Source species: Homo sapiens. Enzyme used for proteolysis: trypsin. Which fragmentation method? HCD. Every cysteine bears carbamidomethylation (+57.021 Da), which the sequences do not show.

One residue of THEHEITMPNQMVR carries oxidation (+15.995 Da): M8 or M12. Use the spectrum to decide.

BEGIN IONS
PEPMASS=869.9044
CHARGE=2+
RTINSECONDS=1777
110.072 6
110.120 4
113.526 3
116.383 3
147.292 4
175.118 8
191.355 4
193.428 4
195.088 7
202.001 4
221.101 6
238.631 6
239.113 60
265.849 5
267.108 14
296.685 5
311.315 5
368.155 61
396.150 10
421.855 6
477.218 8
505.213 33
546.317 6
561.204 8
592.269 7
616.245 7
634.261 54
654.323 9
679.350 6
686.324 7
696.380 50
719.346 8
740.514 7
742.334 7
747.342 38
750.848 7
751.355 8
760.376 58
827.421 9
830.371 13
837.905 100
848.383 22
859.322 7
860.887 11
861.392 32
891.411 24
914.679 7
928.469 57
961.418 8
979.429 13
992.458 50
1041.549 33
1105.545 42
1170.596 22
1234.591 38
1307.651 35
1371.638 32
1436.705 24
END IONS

The fragment evidence, y6 at 760.376 and b8 at 979.429, agrees with M12 but not with M8. The site is M12, and the peptide is written THEHEITMPNQM(ox)VR.

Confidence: very strong, 99%
Fragment ions: {"175.118": "y1", "760.376": "y6", "891.411": "y7", "992.458": "y8", "1105.545": "y9", "1234.591": "y10", "1371.638": "y11", "686.324": "y11++", "750.848": "y12++", "239.113": "b2", "368.155": "b3", "505.213": "b4", "634.261": "b5", "747.342": "b6", "848.383": "b7", "979.429": "b8", "696.380": "y6-CH4SO", "827.421": "y7-CH4SO", "928.469": "y8-CH4SO", "1041.549": "y9-CH4SO", "1170.596": "y10-CH4SO", "1307.651": "y11-CH4SO", "742.334": "y12-NH3++", "221.101": "b2-H2O", "616.245": "b5-H2O", "830.371": "b7-H2O", "961.418": "b8-H2O", "477.218": "a4", "719.346": "a6", "837.905": "precursor-CH4SO++", "860.887": "precursor-H2O++", "861.392": "precursor-NH3++", "267.108": "int(HE)", "396.150": "int(EHE)", "110.072": "immonium H", "751.355": "y12++ iso1"}